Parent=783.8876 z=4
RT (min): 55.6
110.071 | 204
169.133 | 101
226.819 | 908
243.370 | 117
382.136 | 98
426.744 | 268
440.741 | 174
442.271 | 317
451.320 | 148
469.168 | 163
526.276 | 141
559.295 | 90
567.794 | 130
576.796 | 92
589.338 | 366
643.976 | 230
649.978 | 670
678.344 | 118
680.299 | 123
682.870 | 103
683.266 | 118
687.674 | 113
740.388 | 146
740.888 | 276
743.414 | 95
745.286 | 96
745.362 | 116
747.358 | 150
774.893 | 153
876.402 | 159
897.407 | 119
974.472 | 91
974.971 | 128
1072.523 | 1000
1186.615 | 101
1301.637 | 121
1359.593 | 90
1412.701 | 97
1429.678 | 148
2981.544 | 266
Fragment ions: 747.358 is y6+; 876.402 is y7+ +E; 1072.523 is y9+ +PV; 1429.678 is y12+ +EDL; 442.271 is b1+ +[TMTpro]-H; 589.338 is b2+ +F; 743.414 is b4+ +PG; 440.741 is b5++ +H; 526.276 is b7++ +GN; 576.796 is b8++ +T; 682.870 is b10++ +IV; 740.388 is b11++ +D; 974.472 is b15++; 649.978 is b15+++; 687.674 is b16+++ +L; 567.794 is b8-H2O++; 774.893 is b12-H2O++; 382.136 is int. HED; 469.168 is int. DSHE; 110.071 is immonium H; 974.971 is b15++ isotope
Suggested sequence: [TMTpro]-HFPGHGNTIVDSHEDLPVENTDLER - near certain
Precursor mass error: -0.6 ppm
Bond coverage: 13 of 24
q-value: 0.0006
Source protein: beta-N-acetylhexosaminidase (bglX2, Q6MRE1)
Residues: 174-198
Measured neutral mass: 3131.521 Da

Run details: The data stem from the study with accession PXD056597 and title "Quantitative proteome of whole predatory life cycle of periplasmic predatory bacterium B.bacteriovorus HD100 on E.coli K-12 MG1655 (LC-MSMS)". Taxon: Bdellovibrio bacteriovorus HD100. Recorded for this sample: strain: HD100 and K-12 MG1655; material: cell pellet; genotype: wild type; medium: Ca/HEPES buffer. Cleaved with trypsin. Instrument of acquisition: Orbitrap Fusion Lumos.